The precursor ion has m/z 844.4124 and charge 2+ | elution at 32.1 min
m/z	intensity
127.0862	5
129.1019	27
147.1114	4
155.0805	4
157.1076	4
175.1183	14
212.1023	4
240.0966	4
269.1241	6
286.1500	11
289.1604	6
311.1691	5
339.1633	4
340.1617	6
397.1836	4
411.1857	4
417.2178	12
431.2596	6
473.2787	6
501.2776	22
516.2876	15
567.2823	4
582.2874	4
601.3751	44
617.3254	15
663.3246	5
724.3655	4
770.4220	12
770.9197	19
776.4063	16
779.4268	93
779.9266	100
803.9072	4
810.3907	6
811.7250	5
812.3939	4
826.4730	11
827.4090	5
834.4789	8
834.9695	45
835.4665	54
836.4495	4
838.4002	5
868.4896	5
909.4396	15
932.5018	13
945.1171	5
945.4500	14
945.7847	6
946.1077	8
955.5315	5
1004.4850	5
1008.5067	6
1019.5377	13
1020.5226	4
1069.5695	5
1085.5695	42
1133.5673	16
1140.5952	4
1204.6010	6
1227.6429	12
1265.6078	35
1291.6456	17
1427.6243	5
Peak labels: y1 = 175.1183, y2 = 289.1604, y3 = 417.2178, y4 = 516.2876, y5 = 663.3246, y6 = 776.4063, y8 = 932.5018, y9 = 1019.5377, y10 = 1133.5673, y10++ = 567.2823, y11 = 1204.6010, y12 = 1291.6456, b2 = 155.0805, b3 = 269.1241, b4 = 397.1836, y1-H2O = 157.1076, y9-CH4SO = 955.5315, y10-CH4SO = 1069.5695, y12-CH4SO = 1227.6429, a2 = 127.0862
ID: GPNQSANSGVLM[Oxidation]VQNR (high, 99%)
Mods: oxidation on M12 | Precursor error: -0.3 ppm | Share of listed intensity explained: 21% | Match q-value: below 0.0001 | Neutral mass: 1686.810 Da | Order not fixed by the main ion series: G1-P2, G9-V10

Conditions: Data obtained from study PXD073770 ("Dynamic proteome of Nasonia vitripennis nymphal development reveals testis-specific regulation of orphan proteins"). The sample analysed here came from Nasonia vitripennis. The peptides result from digestion with trypsin. Instrument of acquisition: Q Exactive HF.